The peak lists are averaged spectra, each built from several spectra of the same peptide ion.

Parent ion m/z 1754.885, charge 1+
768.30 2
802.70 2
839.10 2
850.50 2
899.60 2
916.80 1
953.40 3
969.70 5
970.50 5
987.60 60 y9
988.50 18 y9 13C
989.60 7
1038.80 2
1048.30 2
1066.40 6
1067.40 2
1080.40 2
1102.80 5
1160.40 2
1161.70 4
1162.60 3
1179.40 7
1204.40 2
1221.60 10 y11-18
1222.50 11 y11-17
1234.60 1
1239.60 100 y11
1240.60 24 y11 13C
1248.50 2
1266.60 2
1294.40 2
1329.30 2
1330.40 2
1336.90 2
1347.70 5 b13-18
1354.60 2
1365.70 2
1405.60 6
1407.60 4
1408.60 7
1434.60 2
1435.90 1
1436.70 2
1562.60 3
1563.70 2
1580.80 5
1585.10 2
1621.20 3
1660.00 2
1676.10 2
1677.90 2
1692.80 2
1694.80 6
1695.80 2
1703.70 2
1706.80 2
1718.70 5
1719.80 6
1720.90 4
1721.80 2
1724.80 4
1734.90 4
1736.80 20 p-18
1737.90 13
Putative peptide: AVVMDHDANIISVSQR [firm]
Mods: none
Calculated mass: 1753.8781 Da
Matched intensity: 58%
Protein match: Glycerol kinase (glpK, P0A6F3)
Location: 19-34

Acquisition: Sample origin: Escherichia coli. Fragment ions were generated by CID. Fragment masses are of low resolution, good to about 0.5 m/z.